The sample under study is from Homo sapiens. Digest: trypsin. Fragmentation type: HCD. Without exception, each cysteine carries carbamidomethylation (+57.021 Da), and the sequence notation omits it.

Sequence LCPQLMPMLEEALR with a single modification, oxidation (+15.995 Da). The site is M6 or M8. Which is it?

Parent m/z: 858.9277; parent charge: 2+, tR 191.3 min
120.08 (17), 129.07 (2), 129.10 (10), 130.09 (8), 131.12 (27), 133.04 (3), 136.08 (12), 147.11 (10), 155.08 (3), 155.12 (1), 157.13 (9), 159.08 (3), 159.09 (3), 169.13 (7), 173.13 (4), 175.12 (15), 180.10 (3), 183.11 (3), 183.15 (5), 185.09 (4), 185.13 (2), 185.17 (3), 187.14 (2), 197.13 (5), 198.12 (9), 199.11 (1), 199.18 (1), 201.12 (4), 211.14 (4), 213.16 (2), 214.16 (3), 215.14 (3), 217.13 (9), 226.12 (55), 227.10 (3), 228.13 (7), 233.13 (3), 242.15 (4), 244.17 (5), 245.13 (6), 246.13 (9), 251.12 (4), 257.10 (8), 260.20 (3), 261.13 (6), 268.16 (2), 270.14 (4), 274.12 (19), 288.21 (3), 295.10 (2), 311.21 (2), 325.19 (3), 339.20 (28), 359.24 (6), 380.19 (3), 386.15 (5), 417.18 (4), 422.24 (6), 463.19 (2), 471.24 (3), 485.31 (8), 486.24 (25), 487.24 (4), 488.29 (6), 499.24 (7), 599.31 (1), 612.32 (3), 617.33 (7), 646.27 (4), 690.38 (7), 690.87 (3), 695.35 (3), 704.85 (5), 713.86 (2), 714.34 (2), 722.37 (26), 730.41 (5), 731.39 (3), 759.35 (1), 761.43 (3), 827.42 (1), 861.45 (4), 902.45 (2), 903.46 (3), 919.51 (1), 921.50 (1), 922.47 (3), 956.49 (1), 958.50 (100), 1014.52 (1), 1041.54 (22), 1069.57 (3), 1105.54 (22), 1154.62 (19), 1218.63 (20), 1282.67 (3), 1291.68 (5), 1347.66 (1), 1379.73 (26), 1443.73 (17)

Fits M6, not M8: b6 at 759.35, y7 at 861.45 and y8 at 958.50. The site is M6: LCPQLM[+15.9949]PMLEEALR.

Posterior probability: 99%
Peak assignments: imm C(cam) 133.04; y1 175.12; a2 246.13; b2 274.12; y2 288.21; internal PQL 339.20; y3 359.24; internal CPQ 386.15; y8-NH3 2+ 471.24; internal PQLM[+15.9949] 486.24; y4 488.29; b4 499.24; y5-H2O 599.31; b5 612.32; y5 617.33; y12-CH4SO 2+ 690.38; y12-NH3 2+ 713.86; y12 2+ 722.37; y6 730.41; b6 759.35; y7 861.45; y8 958.50; y9-CH4SO 1041.54; y9 1105.54; y10-CH4SO 1154.62; y10 1218.63; y12-CH4SO 1379.73; y12 1443.73